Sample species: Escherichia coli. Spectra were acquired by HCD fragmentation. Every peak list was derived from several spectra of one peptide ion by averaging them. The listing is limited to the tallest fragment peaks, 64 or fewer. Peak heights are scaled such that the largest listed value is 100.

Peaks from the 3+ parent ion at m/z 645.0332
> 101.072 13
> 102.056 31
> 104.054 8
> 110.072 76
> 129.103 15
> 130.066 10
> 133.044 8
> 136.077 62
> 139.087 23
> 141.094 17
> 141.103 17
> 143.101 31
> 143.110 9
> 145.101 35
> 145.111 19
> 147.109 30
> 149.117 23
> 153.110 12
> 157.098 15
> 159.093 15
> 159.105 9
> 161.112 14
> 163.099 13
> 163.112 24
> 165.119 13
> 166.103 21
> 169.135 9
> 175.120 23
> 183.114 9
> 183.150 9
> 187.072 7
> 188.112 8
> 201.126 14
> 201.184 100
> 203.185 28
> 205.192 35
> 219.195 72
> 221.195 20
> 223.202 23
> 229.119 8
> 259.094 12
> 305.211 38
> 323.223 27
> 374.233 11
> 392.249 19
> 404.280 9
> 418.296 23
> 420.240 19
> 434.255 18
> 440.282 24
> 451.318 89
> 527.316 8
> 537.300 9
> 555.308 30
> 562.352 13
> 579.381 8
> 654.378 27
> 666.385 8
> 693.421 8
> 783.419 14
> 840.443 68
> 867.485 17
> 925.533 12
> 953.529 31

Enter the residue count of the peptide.
12 residues long.

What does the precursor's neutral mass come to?
1932.078 Da; that is (m/z − 1.00728) times 3.

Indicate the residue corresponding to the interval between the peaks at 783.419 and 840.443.
The distance between the peaks is 57.024, which fits the residue mass of glycine (G), 57.021.

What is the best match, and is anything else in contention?
(itraq8)-SYVEGLLSSNQK(itraq8)
P(correct): 99%

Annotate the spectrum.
{"imm(Q)": 101.072, "imm(E)": 102.056, "imm(Y)": 136.077, "whole tag": 305.211, "b1": 392.249, "y1": 451.318, "a2": 527.316, "b2-H2O": 537.300, "b2": 555.308, "y2-NH3": 562.352, "y2": 579.381, "b3": 654.378, "y3": 693.421, "b4": 783.419, "b5": 840.443, "y5": 867.485, "a6": 925.533, "b6": 953.529}

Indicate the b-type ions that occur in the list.
b1, b2, b3, b4, b5 and b6.

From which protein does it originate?
Phosphate acetyltransferase (pta, P0A9M8), residues 73 to 84.

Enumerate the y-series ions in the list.
y1, y2, y3 and y5.